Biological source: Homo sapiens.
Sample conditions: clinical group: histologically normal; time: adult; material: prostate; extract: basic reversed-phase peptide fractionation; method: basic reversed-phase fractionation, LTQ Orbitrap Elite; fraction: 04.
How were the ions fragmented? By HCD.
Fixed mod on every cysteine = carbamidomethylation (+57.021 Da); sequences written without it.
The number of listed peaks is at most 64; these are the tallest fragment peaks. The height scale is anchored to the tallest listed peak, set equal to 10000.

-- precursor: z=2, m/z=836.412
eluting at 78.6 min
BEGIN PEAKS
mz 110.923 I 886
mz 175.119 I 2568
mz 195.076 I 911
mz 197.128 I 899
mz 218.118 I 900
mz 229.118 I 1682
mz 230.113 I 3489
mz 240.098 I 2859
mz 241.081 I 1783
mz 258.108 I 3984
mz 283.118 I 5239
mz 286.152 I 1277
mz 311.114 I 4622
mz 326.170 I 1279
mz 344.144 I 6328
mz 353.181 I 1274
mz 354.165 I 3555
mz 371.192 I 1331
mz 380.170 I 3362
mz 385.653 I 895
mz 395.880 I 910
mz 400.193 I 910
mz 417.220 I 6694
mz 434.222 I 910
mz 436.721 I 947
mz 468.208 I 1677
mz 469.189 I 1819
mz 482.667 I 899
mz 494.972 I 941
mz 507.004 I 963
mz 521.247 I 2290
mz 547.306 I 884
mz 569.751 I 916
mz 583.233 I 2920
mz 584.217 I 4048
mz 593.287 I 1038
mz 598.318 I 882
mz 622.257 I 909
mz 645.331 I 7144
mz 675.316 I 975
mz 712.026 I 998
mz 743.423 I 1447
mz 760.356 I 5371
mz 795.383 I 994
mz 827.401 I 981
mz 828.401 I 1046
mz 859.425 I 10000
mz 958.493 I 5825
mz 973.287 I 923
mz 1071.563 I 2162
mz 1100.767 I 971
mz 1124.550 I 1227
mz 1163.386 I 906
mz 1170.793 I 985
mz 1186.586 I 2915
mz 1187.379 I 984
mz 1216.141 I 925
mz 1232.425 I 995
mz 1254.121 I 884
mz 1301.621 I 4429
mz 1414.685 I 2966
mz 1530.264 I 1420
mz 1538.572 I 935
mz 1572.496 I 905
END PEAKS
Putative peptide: QELDDLVVDLDNQR (0.99)
Calculated mass: 1670.8111 Da; Backbone bonds with an ion: 8 of 13; Source protein: Myosin-11 (MYH11, P35749); Species: Homo sapiens; Order not fixed by the main ion series: Q1-E2, D4-L6, L10-D11, N12-Q13
Identified fragments:
BEGIN PEAKS
mz 110.923 I 886 label none
mz 175.119 I 2568 label y1
mz 195.076 I 911 label none
mz 197.128 I 899 label none
mz 218.118 I 900 label none
mz 229.118 I 1682 label internal-LD
mz 230.113 I 3489 label a2
mz 240.098 I 2859 label b2-18
mz 241.081 I 1783 label b2-17
mz 258.108 I 3984 label b2
mz 283.118 I 5239 label none
mz 286.152 I 1277 label y2-17
mz 311.114 I 4622 label none
mz 326.170 I 1279 label none
mz 344.144 I 6328 label internal-LDD
mz 353.181 I 1274 label b3-18
mz 354.165 I 3555 label b3-17
mz 371.192 I 1331 label b3
mz 380.170 I 3362 label none
mz 385.653 I 895 label none
mz 395.880 I 910 label none
mz 400.193 I 910 label y3-17
mz 417.220 I 6694 label y3
mz 434.222 I 910 label none
mz 436.721 I 947 label none
mz 468.208 I 1677 label b4-18
mz 469.189 I 1819 label b4-17
mz 482.667 I 899 label none
mz 494.972 I 941 label none
mz 507.004 I 963 label none
mz 521.247 I 2290 label none
mz 547.306 I 884 label none
mz 569.751 I 916 label none
mz 583.233 I 2920 label b5-18
mz 584.217 I 4048 label b5-17
mz 593.287 I 1038 label none
mz 598.318 I 882 label none
mz 622.257 I 909 label none
mz 645.331 I 7144 label y5
mz 675.316 I 975 label none
mz 712.026 I 998 label none
mz 743.423 I 1447 label none
mz 760.356 I 5371 label y6
mz 795.383 I 994 label b7-18
mz 827.401 I 981 label prec-18^2
mz 828.401 I 1046 label none
mz 859.425 I 10000 label y7
mz 958.493 I 5825 label y8
mz 973.287 I 923 label none
mz 1071.563 I 2162 label none
mz 1100.767 I 971 label none
mz 1124.550 I 1227 label none
mz 1163.386 I 906 label none
mz 1170.793 I 985 label none
mz 1186.586 I 2915 label none
mz 1187.379 I 984 label none
mz 1216.141 I 925 label none
mz 1232.425 I 995 label none
mz 1254.121 I 884 label none
mz 1301.621 I 4429 label y11
mz 1414.685 I 2966 label none
mz 1530.264 I 1420 label none
mz 1538.572 I 935 label none
mz 1572.496 I 905 label none
END PEAKS